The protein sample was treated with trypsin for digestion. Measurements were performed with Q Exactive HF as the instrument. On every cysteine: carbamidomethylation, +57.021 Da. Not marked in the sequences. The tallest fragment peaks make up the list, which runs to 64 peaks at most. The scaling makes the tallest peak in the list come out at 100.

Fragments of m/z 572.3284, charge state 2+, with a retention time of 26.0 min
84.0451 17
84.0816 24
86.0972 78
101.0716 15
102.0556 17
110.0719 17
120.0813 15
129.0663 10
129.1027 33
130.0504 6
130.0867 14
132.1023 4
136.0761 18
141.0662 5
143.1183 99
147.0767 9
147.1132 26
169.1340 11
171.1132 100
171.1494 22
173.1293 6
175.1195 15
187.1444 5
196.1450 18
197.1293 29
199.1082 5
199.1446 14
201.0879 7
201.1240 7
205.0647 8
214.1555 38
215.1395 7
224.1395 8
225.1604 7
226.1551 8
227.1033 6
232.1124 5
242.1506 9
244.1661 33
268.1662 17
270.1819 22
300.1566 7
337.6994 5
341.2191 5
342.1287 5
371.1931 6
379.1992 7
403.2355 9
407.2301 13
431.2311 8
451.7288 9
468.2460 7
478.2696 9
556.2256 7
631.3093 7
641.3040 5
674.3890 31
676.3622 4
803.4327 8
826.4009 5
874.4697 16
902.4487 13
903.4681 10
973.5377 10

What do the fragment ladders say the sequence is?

The precursor appears at m/z 572.3284 with charge 2+; its neutral mass is 1142.642 Da.

Take water plus a proton (19.018) as the start and read the y series from the C-terminus:
y1 147.1132: +128.0954 = K
y2 244.1661: +97.0529 = P
y3 407.2301: +163.0640 = Y
y4 478.2696: +71.0395 = A
y6 674.3890: +196.1194 = a gap, perhaps P + V
y7 803.4327: +129.0437 = E
y8 874.4697: +71.0370 = A
y9 973.5377: +99.0680 = V
Going from the last y ion to the whole peptide (MH+): 170.11 = a gap, perhaps A + V, or G + L/I

Series: b; read from: N-terminus; start: a proton (1.007):
b2 171.1132: +170.1059 = a gap, perhaps A + V, or G + L/I
b3 270.1819: +99.0687 = V
b4 341.2191: +71.0372 = A

These steps get as far as <170.1059>VAE<196.1194>AYPK, leaving the gaps open.

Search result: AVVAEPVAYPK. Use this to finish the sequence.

170.1059 = AV (calculated 170.106)
196.1194 = PV (calculated 196.121)
Total: 1142.634 Da calculated, 1142.642 Da from the precursor.

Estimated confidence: high
Explained peaks: 84.0451 immonium E-H2O, 84.0816 immonium K-NH3, 102.0556 immonium E, 129.1027 y1-H2O, 130.0867 y1-NH3, 136.0761 immonium Y, 143.1183 a2, 147.1132 y1, 169.1340 int. PV-CO, 171.1132 b2, 171.1494 int. VV-CO, 197.1293 int. PV, 199.1082 int. EP-CO, 199.1446 int. VV, 201.0879 int. AE, 226.1551 y2-H2O, 227.1033 int. EP, 244.1661 y2, 268.1662 int. PVA, 270.1819 b3, 300.1566 int. VAE, 337.6994 y6^2, 341.2191 b4, 407.2301 y3, 431.2311 int. PVAY, 478.2696 y4, 674.3890 y6, 803.4327 y7, 874.4697 y8, 973.5377 y9